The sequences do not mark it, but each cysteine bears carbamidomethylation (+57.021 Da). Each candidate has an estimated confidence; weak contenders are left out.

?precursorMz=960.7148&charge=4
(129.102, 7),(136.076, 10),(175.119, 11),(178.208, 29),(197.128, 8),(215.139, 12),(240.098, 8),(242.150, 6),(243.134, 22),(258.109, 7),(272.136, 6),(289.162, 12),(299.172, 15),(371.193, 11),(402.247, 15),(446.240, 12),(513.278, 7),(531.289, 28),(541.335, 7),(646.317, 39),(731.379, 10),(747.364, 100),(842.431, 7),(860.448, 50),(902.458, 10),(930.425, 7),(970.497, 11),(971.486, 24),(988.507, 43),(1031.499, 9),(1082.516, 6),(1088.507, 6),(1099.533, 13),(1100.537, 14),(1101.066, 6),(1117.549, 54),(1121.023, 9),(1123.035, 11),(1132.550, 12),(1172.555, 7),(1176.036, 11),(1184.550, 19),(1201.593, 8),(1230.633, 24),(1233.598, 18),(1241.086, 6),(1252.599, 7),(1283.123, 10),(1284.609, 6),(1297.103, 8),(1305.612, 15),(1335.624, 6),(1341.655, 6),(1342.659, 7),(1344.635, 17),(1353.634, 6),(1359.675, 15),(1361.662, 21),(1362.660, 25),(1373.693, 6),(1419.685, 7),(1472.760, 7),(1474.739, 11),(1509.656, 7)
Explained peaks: nothing assigned
Likeliest peptide: no peptide assigned
Neutral mass: 3838.830 Da

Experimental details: The biological material was derived from Borreliella burgdorferi. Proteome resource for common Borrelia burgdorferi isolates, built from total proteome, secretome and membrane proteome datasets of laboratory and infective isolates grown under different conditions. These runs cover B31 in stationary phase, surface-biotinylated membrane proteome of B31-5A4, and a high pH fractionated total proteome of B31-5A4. The sample: run type: fraction series; strain: B31-5A4; extract: total proteome, high pH reversed-phase fractionation; fraction: fraction 1.